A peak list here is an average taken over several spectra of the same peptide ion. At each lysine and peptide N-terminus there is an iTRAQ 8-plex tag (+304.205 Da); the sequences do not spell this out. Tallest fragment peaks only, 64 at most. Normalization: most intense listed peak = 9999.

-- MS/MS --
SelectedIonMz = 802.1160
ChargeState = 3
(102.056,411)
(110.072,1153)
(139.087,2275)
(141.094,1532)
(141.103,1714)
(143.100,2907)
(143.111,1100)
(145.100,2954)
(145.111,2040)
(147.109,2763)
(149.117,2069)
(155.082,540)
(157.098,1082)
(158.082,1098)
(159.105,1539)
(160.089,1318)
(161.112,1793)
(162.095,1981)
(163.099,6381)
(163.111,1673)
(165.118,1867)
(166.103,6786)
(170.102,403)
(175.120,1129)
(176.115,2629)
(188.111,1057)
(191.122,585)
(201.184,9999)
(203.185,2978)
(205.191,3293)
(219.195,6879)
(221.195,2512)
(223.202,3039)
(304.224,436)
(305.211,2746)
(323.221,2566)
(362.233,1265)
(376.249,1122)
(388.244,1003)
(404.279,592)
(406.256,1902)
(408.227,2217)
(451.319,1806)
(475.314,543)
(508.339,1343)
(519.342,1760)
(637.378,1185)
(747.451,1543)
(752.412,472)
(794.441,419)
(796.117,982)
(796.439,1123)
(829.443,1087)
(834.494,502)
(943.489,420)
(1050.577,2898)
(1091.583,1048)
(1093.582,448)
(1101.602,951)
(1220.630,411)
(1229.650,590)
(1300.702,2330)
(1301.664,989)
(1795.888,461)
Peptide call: TILDSEQEKDEGK (high, 90%)
Elemental formula: C82[13C]21H174N25[15N]3O36
Monoisotopic mass: 2403.3261 Da
Matched intensity: 16%
Cleavages seen: 10 of 12
Protein match: ATP-dependent lipid A-core flippase (msbA, P60752)
Order taken from the database: L3-D4, E6-Q7
Peak labels: 102.056 -> imm(E), 305.211 -> cleaved tag, 406.256 -> b1, 451.319 -> y1, 508.339 -> y2, 519.342 -> b2, 637.378 -> y3, 747.451 -> b4, 752.412 -> y4, 796.117 -> p-H2O³⁺, 796.439 -> p-NH3³⁺, 829.443 -> y9²⁺, 834.494 -> b5, 943.489 -> y11²⁺, 1091.583 -> b7, 1220.630 -> b8

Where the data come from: Origin (species): Escherichia coli. Which fragmentation method? HCD.